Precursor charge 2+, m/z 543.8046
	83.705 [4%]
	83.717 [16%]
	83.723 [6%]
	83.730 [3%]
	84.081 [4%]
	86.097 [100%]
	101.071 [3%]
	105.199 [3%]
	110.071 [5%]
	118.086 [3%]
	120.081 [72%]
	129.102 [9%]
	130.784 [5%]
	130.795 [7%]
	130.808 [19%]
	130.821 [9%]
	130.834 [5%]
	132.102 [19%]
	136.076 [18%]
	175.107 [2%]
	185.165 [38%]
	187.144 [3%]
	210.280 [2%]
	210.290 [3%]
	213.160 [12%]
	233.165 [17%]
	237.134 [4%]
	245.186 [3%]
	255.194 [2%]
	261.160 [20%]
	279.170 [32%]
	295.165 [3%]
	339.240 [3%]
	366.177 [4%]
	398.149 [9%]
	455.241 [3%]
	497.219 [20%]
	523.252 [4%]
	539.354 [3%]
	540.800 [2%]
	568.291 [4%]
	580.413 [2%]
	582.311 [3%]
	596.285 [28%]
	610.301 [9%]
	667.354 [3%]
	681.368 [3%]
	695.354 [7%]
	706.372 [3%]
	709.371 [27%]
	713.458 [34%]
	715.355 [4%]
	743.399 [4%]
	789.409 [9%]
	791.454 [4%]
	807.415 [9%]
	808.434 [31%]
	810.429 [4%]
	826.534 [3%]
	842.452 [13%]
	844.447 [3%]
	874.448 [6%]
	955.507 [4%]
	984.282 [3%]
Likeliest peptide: IVMEHVVFL
Confidence in the match: confident
Mods: none | Formula: C52H83N11O12S | Monoisotopic mass: 1085.5943 Da | Mass error: +0.3 ppm | Backbone bonds with an ion: 5 of 8 | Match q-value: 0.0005 | Residues whose order the peaks leave open: I1-V2, M3-H5
Fragment ions:
86.097 → imm. L/I
110.071 → imm. H
120.081 → imm. F
132.102 → y1
185.165 → a2
213.160 → b2
237.134 → internal-HV
261.160 → y2-18
279.170 → y2
366.177 → internal-EHV
398.149 → internal-MEH
497.219 → internal-VMEH
582.311 → a5
610.301 → b5
709.371 → b6
808.434 → b7
874.448 → y7
955.507 → b8

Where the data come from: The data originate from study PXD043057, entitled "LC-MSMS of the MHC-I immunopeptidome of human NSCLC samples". In terms of species, the sample is from Homo sapiens. Recorded for this sample: material: lung tumor tissue; clinical group: non-small cell lung carcinoma; extract: MHC class I immunoprecipitation (W6/32), eluted peptides. Measurement was carried out with no protease digestion. These spectra were measured on orbitrap.